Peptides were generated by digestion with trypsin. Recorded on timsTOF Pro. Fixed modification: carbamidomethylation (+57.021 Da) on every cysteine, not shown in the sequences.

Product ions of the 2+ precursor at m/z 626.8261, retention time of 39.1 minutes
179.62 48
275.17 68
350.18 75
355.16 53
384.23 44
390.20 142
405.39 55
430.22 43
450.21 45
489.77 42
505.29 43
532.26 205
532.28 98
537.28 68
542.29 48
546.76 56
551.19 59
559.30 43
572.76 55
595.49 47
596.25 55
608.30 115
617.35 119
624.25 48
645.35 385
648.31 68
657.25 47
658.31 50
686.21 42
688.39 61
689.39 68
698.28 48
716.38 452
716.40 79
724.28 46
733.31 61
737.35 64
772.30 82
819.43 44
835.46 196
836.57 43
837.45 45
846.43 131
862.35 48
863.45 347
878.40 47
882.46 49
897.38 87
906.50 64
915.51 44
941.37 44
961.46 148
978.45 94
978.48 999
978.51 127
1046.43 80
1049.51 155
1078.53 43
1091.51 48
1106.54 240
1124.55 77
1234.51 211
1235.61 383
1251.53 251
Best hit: RGFGNIAFDAGK
Confidence in the match: very strong
Lower-ranked matches: -
Modifications: none | Intensity explained: 52% | Source protein: Fibrinogen beta chain (fgb, A0A8C9XMH8) | Residues: 303-314 | Order not shown by the fragments: R1-N5
Peak assignments:
y3: 275.17
b7-NH3(2+): 350.18
y4: 390.20
b5: 532.26
y6: 608.30
a6: 617.35
b6: 645.35
a7: 688.39
b7: 716.38
a8: 835.46
b8: 863.45
b9-NH3: 961.46
b9: 978.48
b10: 1049.51
y11-H2O: 1078.53
b11: 1106.54